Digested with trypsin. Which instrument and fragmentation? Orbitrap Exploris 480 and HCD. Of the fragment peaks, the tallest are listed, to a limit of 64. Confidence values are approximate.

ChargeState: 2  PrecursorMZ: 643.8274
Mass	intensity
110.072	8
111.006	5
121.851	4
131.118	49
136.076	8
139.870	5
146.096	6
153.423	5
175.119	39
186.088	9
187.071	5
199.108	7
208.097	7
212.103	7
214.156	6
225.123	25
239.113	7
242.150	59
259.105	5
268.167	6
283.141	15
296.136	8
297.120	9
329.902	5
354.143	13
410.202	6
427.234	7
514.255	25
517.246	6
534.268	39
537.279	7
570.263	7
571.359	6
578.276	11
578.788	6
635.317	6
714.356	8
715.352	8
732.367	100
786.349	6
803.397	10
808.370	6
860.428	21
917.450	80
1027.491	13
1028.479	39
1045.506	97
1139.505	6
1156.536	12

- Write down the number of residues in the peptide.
  It contains 12 residues.

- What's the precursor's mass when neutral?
  Neutral mass: 1285.640 Da; formula: (m/z − 1.00728) × 2.

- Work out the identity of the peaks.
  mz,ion
175.12,y(1)
186.09,int QG
199.11,int PT
214.16,a(2)
225.12,b(2)-NH3
242.15,b(2)
283.14,int GGAP
410.20,b(4)-NH3
427.23,b(4)
514.26,y(10)-H2O(2+)
517.25,y(4)-NH3
534.27,y(4)
537.28,b(6)-H2O
578.28,y(11)-H2O(2+)
635.32,y(5)
714.36,y(6)-H2O
732.37,y(6)
860.43,y(8)
917.45,y(9)
1027.49,y(10)-H2O
1028.48,y(10)-NH3
1045.51,y(10)
1156.54,y(11)-NH3

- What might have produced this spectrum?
  LQQGGAPTPFDR
Estimated confidence: 0.99

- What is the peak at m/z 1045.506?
  m/z 1045.506 is due to y(10), that is, the last 10 residues (QGGAPTPFDR), charge 1+.

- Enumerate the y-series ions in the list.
  y1, y4, y5, y6, y8, y9 and y10.